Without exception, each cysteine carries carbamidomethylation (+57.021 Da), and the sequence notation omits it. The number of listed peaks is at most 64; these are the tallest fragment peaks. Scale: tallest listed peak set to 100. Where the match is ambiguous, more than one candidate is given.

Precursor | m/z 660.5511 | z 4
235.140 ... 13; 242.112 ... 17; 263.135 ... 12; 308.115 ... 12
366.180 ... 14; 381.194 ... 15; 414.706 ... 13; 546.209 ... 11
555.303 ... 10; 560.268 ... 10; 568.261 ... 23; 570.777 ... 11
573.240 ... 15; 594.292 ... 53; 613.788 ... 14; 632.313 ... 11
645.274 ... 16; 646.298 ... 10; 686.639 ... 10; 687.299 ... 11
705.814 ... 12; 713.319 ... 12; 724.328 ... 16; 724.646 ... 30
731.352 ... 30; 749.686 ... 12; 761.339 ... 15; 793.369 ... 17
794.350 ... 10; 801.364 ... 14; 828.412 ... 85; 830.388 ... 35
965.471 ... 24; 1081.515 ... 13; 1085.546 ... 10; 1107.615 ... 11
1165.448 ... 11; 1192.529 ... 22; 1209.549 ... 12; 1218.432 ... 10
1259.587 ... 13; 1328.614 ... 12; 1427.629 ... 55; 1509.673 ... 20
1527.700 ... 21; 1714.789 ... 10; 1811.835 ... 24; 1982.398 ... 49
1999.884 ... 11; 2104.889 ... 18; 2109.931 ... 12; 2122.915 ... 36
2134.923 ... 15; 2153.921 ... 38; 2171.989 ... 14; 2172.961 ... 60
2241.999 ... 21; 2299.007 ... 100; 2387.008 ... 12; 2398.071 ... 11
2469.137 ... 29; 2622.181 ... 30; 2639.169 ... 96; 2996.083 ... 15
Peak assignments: -
Likeliest peptide: no confident match

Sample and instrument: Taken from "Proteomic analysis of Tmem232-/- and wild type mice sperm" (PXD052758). Sampled organism(s): Mus musculus. The sample: material: sperm from caudal epididymis; time: 8 weeks old; multiplexed genotypes: Tmem232 knockout and wild type. The proteins were cleaved with trypsin. For these measurements the instrument was timsTOF Pro. Fragments with a clear isotope pattern were recalculated as singly charged ions.